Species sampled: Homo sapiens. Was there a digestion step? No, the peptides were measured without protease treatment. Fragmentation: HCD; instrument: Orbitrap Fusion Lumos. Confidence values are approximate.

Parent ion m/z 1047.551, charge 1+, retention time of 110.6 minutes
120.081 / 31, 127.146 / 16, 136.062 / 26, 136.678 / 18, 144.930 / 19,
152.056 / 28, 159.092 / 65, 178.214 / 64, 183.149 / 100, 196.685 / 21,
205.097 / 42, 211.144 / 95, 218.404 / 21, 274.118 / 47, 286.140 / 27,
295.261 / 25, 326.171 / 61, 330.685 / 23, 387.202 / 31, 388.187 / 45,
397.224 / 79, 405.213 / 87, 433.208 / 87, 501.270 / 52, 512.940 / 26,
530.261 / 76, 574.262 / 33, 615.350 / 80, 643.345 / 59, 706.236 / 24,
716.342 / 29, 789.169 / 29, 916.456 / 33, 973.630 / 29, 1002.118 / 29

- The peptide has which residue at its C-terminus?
  The residue is leucine or isoleucine (L/I).

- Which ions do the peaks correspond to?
  y3 405.213; y5 615.350; b2 205.097; b4 433.208; b5 530.261; b6 643.345; b8 916.456; y3-H2O 387.202; int(GID) 286.140; int(IDP) 326.171; int(PIW) 397.224; F immonium 120.081; W immonium 159.092

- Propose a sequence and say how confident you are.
  1) FGIDPIWSL: 99%

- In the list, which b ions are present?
  b2, b4, b5, b6 and b8.

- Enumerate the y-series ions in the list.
  y3 and y5.

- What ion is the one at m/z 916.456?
  The identity of the m/z 916.456 peak is b8: the first 8 residues (FGIDPIWS), charge 1+.

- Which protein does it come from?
  V-type proton ATPase 116 kDa subunit a 3 (TCIRG1, Q13488), residues 514 to 522.